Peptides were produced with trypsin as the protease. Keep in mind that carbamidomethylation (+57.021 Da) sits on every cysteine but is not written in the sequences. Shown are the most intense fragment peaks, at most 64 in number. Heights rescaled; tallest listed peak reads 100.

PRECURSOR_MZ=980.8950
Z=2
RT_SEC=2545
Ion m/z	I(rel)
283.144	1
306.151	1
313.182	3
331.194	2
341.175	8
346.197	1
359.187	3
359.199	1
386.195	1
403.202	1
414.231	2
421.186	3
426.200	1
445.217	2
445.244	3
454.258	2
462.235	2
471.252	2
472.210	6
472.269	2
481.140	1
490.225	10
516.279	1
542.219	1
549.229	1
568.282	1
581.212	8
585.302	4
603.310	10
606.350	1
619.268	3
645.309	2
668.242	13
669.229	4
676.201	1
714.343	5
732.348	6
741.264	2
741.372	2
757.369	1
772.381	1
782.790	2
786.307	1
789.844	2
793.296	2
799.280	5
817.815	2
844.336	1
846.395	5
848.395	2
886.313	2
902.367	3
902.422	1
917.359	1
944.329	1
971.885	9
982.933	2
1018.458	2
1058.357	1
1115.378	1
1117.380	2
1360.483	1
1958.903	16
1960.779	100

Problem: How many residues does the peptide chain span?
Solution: The peptide has 18 residues.

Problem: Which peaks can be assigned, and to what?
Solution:
y2 +MR: 306.151
y3 +D: 421.186
y4 +C: 581.212
y5 +S: 668.242
y6 +M: 799.280
y7 +S: 886.313
y9 +DG: 1058.357
y10 +G: 1115.378
b4: 359.187
b5 +M: 490.225
b6 +L: 603.310
b7 +E: 732.348
b8 +N: 846.395
b4-H2O: 341.175
b5-H2O: 472.210
b6-H2O: 585.302
b7-H2O: 714.343
a4: 331.194
a5: 462.235
precursor-H2O++: 971.885
int SLML: 445.244

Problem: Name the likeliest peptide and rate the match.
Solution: SASLMLENGDGSMSCDMR
Assignment confidence: very high
Could also be: none found

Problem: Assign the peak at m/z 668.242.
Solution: The peak at m/z 668.242 comes from y5, that is, the last 5 residues (SCDMR), charge 1+.

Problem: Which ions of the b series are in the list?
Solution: b4, b5, b6, b7 and b8.

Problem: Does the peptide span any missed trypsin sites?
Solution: None.